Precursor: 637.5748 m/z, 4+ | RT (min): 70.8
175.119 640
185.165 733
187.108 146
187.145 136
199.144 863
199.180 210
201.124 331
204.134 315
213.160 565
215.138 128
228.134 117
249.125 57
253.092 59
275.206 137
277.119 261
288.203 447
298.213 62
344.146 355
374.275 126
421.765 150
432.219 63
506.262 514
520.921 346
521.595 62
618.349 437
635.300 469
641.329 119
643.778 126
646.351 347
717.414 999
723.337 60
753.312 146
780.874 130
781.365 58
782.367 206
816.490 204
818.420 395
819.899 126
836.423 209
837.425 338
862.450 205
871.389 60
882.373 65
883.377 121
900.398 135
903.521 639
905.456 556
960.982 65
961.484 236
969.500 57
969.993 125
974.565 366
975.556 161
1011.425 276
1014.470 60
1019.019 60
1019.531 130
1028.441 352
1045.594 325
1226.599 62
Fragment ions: 199.144 -> b2 | 275.206 -> y2 | 344.146 -> internal-VED | 374.275 -> y3 | 618.349 -> y5 | 717.414 -> y6 | 816.490 -> y7 | 836.423 -> b7-H2O | 837.425 -> b7-NH3 | 903.521 -> y8 | 974.565 -> y9 | 1045.594 -> y10 | 1226.599 -> b10
Peptide matches:
1. VVQQNREGWEFEAASVVEDVKK, probability 90%
Modifications: none
Molecular formula: C112H175N31O37
Monoisotopic mass: 2546.2765 Da
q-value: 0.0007
Observed mass: 2546.270 Da
Order not shown by the fragments: Q3-E10, F11-E12, E18-D19

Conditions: Biological source: Arabidopsis thaliana. The digesting enzyme was trypsin. For these measurements the instrument was Q Exactive.